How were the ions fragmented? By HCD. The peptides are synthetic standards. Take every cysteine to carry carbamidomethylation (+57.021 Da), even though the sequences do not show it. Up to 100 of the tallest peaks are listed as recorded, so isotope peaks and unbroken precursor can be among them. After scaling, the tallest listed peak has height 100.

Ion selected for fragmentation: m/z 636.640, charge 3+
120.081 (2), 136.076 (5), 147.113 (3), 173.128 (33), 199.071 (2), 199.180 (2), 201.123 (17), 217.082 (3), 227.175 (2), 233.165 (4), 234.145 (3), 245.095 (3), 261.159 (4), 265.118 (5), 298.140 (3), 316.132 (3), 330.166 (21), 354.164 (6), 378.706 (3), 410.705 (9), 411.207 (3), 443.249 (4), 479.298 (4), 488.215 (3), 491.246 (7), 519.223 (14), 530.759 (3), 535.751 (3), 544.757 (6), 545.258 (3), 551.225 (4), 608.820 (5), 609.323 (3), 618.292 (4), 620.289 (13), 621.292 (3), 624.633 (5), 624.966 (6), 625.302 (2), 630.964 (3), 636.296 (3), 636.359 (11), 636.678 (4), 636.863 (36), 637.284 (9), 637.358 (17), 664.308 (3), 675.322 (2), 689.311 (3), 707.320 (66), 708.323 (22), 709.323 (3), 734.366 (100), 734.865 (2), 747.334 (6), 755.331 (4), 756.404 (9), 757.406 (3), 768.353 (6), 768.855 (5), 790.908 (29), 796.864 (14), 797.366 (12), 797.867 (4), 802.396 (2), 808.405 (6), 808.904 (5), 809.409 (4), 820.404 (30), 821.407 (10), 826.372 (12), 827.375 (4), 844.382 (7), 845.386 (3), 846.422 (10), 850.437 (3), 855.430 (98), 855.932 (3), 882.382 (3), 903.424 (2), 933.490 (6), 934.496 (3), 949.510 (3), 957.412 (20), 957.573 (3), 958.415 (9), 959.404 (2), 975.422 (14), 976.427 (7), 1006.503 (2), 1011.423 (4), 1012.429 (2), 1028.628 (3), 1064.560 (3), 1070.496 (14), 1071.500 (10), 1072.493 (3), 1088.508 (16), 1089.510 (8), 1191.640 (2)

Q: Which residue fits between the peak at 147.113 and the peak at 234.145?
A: The gap equals 87.032 and corresponds to serine (S), which has a residue mass of 87.032.

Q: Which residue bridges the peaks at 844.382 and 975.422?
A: Taking the difference yields 131.040, in agreement with methionine (M), residue mass 131.040.

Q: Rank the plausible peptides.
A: EYTEHLAMLLSEEQSK, 99%

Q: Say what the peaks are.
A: y(6) (707.320); y(7) (820.404); y(6) 13C (708.323); internal-LSE (330.166); b(8)-H2O (957.412); b(9) (1088.508); b(8) (975.422); b(9)-H2O (1070.496); y(5) (620.289); b(7)-H2O (826.372); y(7) 13C (821.407); b(9)-H2O 13C (1071.500); b(8)-H2O 13C (958.415); y(7)++ (410.705); b(9) 13C (1089.510); b(8) 13C (976.427); b(7) (844.382); y(4) (491.246); b(9)++ (544.757); y(14)++ (808.405); y(6)++ (354.164); y(8) (933.490); y(14)++ 13C (808.904); imm. Y (136.076); a(2) (265.118); internal-LLSE (443.249); b(7)-H2O 13C (827.375); b(6)-H2O (755.331); y(14)++ 13C2 (809.409); y(6) 13C2 (709.323); b(9)++ 13C (545.258); b(8)++ (488.215); y(2) (234.145); y(7)++ 13C (411.207); b(9)-H2O++ (535.751); y(5) 13C (621.292); b(7) 13C (845.386); y(1) (147.113); y(8) 13C (934.496); precursor-NH3+++ (630.964); y(6)-H2O (689.311); y(7)-H2O (802.396)

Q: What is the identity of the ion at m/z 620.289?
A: You are looking at y(5) at m/z 620.289, which corresponds to the last 5 residues (EEQSK), charge 1+.

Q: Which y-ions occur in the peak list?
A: y1, y2, y4, y5, y6, y7, y8 and y14.

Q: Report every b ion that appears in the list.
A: b7, b8 and b9.